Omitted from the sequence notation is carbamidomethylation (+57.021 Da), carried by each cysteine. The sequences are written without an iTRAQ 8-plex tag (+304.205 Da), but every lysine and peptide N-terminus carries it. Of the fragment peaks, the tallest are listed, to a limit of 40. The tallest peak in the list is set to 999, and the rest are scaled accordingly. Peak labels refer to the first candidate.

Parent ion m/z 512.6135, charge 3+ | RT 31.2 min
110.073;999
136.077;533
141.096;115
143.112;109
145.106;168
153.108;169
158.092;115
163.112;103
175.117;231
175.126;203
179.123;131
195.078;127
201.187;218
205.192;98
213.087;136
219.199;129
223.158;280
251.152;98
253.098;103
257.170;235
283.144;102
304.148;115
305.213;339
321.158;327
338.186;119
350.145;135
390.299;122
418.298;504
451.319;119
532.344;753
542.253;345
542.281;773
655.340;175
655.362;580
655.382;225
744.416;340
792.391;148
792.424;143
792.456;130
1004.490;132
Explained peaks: 110.073 [H immonium], 542.281 [y4], 532.344 [b2], 655.362 [y5], 136.077 [Y immonium], 418.298 [b1], 744.416 [b4], 305.213 [intact tag], 321.158 [y2-NH3], 223.158 [internal-HI-CO], 175.117 [y1], 792.424 [y6], 213.087 [internal-PD], 1004.490 [y8], 390.299 [a1], 338.186 [y2], 158.092 [y1-NH3], 251.152 [internal-HI]
Proposed sequence: INPDHIGFYR, 99%
Modified residues: only the fixed ones
Formula: C64[13C]7H106N19[15N]O18
Calculated monoisotopic mass: 1534.8199 Da
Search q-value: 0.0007
Source protein: Aminopeptidase (ENPEP, A0ABI7YXB6)
Protein positions: 614-623
Organism: Felis catus
Precursor neutral mass: 1534.819 Da
Order not shown by the fragments: P3-D4, G7-F8

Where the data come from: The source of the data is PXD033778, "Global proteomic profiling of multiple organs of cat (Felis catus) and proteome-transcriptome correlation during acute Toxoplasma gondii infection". Species: Felis catus. Sample conditions: time: 7 days post-infection. Digestion protease: trypsin. Instrument of acquisition: TripleTOF 5600.